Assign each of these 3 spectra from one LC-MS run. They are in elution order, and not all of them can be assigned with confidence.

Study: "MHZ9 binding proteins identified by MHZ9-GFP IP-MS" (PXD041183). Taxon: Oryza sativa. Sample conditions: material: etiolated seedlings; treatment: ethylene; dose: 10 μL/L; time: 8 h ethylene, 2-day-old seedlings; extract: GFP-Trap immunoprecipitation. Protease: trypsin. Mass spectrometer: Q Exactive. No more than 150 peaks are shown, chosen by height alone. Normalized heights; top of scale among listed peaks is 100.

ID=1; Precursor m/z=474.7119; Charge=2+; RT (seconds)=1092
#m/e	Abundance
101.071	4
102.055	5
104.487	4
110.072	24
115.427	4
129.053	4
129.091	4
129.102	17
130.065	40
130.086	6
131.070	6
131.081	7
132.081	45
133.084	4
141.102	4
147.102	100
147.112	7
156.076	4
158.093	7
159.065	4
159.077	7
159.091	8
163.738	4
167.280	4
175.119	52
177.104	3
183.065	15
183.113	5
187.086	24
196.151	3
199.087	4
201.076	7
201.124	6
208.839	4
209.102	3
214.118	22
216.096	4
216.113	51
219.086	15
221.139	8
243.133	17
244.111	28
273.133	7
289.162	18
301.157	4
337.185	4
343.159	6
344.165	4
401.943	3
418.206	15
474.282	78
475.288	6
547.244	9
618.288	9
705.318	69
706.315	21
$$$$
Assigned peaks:
  175.119 y1
  289.162 y2
  418.206 y3
  547.244 y4
  618.288 y5
  705.318 y6
  244.111 b2
  158.093 y1-NH3
  216.113 a2
  102.055 imm E
  159.091 imm W
  706.315 y6 iso1
Assignment: GWSAEENR
Estimated confidence: highly likely, 95%
Alternatives: n/a
Molecular formula: C39H57N13O15 | Calculated monoisotopic mass: 947.4097 Da | Share of listed intensity explained: 34% | Cleavages seen: 6 of 7 | Observed mass: 947.409 Da

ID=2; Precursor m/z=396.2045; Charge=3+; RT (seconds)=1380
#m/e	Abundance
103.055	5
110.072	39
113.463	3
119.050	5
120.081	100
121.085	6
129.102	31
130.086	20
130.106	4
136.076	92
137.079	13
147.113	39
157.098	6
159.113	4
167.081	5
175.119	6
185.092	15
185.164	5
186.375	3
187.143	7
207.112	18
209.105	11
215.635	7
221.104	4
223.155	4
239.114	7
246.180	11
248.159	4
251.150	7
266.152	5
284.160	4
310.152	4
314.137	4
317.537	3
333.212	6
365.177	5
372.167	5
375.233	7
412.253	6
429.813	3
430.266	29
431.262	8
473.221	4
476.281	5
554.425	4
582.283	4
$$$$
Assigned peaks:
  147.113 y1
  246.180 y2
  333.212 y3
  430.266 y4
  215.635 y4^2
  372.167 b3
  129.102 y1-H2O
  130.086 y1-NH3
  412.253 y4-H2O
  207.112 a2
  157.098 internal PS-CO
  167.081 internal PS-H2O
  185.092 internal PS
  209.105 internal AH
  221.104 internal HT-H2O
  239.114 internal HT
  266.152 internal PSV-H2O
  284.160 internal PSV
  310.152 internal AHT
  110.072 imm H
  120.081 imm F
  136.076 imm Y
  121.085 imm F iso1
  130.106 y1-H2O iso1
  137.079 imm Y iso1
Assignment: YAHTHFPSVK
Estimated confidence: highly likely, 90%
Alternatives: n/a
Molecular formula: C56H79N15O14 | Calculated monoisotopic mass: 1185.5931 Da | Share of listed intensity explained: 83% | Cleavages seen: 5 of 9 | Observed mass: 1185.592 Da

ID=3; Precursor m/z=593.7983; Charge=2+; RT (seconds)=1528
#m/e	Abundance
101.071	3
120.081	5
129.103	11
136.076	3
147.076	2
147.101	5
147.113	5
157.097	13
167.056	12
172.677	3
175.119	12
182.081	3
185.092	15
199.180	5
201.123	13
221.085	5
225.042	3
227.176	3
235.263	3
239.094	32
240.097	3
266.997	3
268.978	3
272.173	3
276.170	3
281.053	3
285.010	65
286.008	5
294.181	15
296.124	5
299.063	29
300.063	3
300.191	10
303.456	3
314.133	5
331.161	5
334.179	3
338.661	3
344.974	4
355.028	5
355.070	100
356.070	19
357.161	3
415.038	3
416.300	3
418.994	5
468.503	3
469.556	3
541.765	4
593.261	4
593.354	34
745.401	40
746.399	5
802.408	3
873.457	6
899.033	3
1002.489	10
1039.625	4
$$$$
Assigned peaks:
  175.119 y1
  276.170 y2
  745.401 y6
  873.457 y7
  1002.489 y8
  185.092 b2
  314.133 b3
  541.765 y9-NH3^2
  296.124 b3-H2O
  157.097 a2
  357.161 internal QPM
  101.071 imm Q
  746.399 y6 iso1
Assignment: SPEQPMQITR
Estimated confidence: more likely than not, 75%
Alternatives: n/a
Observed mass: 1185.582 Da